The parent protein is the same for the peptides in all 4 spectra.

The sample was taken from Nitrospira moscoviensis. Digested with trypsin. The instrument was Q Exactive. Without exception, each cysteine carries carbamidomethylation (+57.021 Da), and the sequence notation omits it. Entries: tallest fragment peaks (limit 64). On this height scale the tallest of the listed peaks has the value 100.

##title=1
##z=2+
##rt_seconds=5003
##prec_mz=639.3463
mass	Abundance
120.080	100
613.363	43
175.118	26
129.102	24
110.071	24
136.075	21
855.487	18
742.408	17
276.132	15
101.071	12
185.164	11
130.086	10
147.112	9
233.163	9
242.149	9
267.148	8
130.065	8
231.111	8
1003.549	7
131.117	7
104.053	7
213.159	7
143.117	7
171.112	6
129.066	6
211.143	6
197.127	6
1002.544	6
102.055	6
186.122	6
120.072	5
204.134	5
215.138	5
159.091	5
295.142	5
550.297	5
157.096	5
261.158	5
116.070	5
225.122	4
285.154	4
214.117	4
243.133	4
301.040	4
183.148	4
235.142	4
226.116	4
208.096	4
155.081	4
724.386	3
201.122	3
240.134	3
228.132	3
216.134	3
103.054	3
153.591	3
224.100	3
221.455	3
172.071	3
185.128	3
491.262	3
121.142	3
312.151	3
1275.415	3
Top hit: GAFFLEPLVER
Est. probability: 99%
What each peak is: 101.071 a2 | 102.055 E immonium | 120.080 F immonium | 129.066 b2 | 175.118 y1 | 183.148 internal-PL-CO | 185.164 internal-LV-CO | 211.143 internal-PL | 213.159 internal-LV | 215.138 internal-LE-CO | 225.122 internal-LE-H2O | 233.163 internal-FL-CO | 243.133 internal-LE | 261.158 internal-FL | 267.148 internal-FF-CO | 276.132 b3 | 295.142 internal-FF | 613.363 y5 | 724.386 y6-H2O | 742.408 y6 | 855.487 y7 | 1002.544 y8 | 1003.549 y8 iso1

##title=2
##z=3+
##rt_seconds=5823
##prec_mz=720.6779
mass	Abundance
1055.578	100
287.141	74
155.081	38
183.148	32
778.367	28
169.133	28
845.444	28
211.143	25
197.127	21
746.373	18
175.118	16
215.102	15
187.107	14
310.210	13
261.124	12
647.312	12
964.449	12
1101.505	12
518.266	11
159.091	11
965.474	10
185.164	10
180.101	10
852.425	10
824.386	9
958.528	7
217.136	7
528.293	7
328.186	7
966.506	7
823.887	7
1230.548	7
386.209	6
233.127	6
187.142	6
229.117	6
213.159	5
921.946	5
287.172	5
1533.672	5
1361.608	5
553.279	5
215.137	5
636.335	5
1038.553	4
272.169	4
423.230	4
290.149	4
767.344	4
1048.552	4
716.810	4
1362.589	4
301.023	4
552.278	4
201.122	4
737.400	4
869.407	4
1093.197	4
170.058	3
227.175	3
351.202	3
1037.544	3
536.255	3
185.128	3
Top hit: GPYPVLTAMEHWPEEFTR
Est. probability: 99%
What each peak is: 155.081 b2 | 159.091 W immonium | 175.118 y1 | 290.149 a3 | 310.210 internal-PVL | 423.230 y3 | 552.278 y4 | 716.810 y11++ | 767.344 y12++ | 778.367 y6 | 823.887 y13++ | 824.386 y13++ iso1 | 869.407 b15++ | 921.946 y15++ | 964.449 y7 | 1101.505 y8 | 1230.548 y9 | 1361.608 y10 | 1533.672 y12

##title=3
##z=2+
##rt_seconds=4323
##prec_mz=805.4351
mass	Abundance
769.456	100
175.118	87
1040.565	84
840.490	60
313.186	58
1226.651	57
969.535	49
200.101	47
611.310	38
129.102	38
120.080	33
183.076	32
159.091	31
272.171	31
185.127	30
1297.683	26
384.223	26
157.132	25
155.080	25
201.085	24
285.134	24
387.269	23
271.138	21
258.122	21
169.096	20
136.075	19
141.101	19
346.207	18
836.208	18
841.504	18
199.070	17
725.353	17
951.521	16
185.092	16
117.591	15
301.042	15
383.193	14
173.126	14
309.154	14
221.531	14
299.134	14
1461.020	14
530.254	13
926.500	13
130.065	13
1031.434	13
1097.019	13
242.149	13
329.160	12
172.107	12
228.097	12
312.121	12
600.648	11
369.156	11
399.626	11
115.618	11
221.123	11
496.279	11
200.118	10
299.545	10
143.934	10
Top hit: LAQAWAEAPGVELVR
Est. probability: 99%
What each peak is: 141.101 internal-AP-CO | 155.080 internal-PG | 157.132 a2 | 159.091 W immonium | 169.096 internal-AP | 172.107 internal-AQ-CO | 175.118 y1 | 183.076 internal-AE-H2O | 185.127 b2 | 200.101 internal-AQ | 201.085 internal-AE | 258.122 internal-AW | 271.138 internal-AQA | 313.186 b3 | 329.160 internal-AWA | 383.193 internal-PGVE | 384.223 b4 | 387.269 y3 | 769.456 y7 | 840.490 y8 | 951.521 y9-H2O | 969.535 y9 | 1040.565 y10 | 1226.651 y11 | 1297.683 y12

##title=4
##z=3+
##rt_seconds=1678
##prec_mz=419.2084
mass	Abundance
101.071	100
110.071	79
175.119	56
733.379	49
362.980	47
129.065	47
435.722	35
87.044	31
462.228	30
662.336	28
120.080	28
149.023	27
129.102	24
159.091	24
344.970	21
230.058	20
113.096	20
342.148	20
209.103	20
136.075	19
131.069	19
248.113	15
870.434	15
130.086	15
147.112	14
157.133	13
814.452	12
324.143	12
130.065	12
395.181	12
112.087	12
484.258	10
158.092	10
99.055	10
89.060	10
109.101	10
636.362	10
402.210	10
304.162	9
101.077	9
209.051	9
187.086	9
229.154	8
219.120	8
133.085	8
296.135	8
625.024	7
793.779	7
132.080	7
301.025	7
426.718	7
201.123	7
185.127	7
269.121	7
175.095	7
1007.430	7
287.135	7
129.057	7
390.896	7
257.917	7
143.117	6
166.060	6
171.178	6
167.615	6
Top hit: GAAWHASLGTER
Est. probability: 99%
What each peak is: 101.071 a2 | 110.071 H immonium | 112.087 R-NH3 immonium | 129.065 b2 | 158.092 y1-NH3 | 159.091 W immonium | 175.119 y1 | 201.123 internal-SL | 209.103 internal-HA | 287.135 y2-NH3 | 296.135 internal-HAS | 304.162 y2 | 324.143 internal-WH | 395.181 internal-AWH | 426.718 y8-H2O++ | 435.722 y8++ | 462.228 y4 | 662.336 y6 | 733.379 y7 | 870.434 y8

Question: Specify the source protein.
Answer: Formate dehydrogenase, beta subunit (fdsB, A0A0K2GGX0).

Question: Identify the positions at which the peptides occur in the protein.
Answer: LAQAWAEAPGVELVR (48-62), GAFFLEPLVER (67-77), GAAWHASLGTER (331-342), GPYPVLTAMEHWPEEFTR (502-519).

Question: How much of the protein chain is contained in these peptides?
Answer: 56 of the 528 residues, or 11%.